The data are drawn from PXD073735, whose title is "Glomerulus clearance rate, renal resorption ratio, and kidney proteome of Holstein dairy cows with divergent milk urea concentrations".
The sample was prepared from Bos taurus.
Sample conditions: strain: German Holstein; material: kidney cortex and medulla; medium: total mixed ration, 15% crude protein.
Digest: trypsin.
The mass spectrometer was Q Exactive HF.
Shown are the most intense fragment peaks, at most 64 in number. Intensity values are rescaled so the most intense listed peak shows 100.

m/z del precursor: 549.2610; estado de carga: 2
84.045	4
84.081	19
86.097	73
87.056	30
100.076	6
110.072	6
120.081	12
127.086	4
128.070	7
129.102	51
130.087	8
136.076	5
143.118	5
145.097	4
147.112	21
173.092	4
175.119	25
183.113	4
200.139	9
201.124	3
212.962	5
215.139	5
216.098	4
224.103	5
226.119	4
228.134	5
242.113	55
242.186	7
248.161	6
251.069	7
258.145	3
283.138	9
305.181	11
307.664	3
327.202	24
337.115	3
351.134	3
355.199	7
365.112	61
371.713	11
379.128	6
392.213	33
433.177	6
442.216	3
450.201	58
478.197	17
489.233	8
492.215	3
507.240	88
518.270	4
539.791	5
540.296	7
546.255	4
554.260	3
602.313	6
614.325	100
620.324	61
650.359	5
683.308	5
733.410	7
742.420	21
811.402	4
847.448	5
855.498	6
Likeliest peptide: VC(+47.98)NLIDSGTK
Confidence: highly likely
Could also be: none
Mods: trioxidation on C2
Formula: C43H76N12O19S
Calculated mass: 1096.5070 Da
Mass error: +0.4 ppm
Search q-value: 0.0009
Protein match: Methylmalonate-semialdehyde/malonate-semialdehyde dehydrogenase [acylating], mitochondrial (ALDH6A1, Q07536)
Location: 369-378
Observed mass: 1096.507 Da
Order taken from the database: V1-C2
Ions assigned: 84.081 = Imm-K-NH3 | 86.097 = Imm-L/I | 87.056 = Imm-N | 129.102 = y1-H2O | 130.087 = y1-NH3 | 147.112 = y1 | 200.139 = internal NL-CO | 228.134 = internal NL | 248.161 = y2 | 251.069 = b2 | 305.181 = y3 | 337.115 = a3 | 365.112 = b3 | 379.128 = internal C(+47.98)NL | 392.213 = y4 | 450.201 = a4 | 478.197 = b4 | 489.233 = y5-H2O | 492.215 = internal C(+47.98)NLI | 507.240 = y5 | 602.313 = y6-H2O | 620.324 = y6 | 733.410 = y7 | 847.448 = y8